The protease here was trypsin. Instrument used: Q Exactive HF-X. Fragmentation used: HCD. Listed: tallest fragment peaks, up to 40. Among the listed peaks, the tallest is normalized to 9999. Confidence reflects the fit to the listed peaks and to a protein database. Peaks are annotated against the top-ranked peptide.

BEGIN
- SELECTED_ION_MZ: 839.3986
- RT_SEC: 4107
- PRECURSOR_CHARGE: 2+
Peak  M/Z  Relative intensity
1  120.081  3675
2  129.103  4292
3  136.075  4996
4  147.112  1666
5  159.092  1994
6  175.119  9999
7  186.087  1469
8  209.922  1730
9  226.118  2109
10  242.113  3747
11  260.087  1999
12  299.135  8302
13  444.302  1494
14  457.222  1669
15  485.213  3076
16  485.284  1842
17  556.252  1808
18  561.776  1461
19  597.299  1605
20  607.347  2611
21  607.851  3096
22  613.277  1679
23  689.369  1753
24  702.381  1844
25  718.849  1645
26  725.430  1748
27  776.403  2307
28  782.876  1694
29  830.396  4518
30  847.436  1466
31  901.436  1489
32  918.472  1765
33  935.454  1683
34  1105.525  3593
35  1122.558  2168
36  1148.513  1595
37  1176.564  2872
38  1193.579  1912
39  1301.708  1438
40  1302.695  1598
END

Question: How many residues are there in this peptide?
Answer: 14 residues.

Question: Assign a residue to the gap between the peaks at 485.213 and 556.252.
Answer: Spacing 71.039 -> alanine (A), residue mass 71.037.

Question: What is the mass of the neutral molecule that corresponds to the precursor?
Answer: With 1.00728 as the proton mass, (m/z − 1.00728) × 2 = 1676.783 Da.

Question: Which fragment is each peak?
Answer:
120.081,Imm-F
159.092,Imm-W
175.119,y1
186.087,int(QG)
242.113,b2
299.135,b3
444.302,y3
457.222,a4
485.213,b4
556.252,b5
561.776,y9++
597.299,y10++
613.277,b6
702.381,y5
718.849,y12++
782.876,y13++
830.396,parent-H2O++
901.436,y7-NH3
918.472,y7
1105.525,y9-NH3
1122.558,y9
1176.564,y10-NH3
1193.579,y10

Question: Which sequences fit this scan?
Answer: [Acetyl]-AQGWAGFSEEELRR (prob. 0.99)

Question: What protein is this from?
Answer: RAB6-interacting golgin (GORAB, Q5T7V8), residues 2 to 15.

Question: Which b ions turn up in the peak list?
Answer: b2, b3, b4, b5 and b6.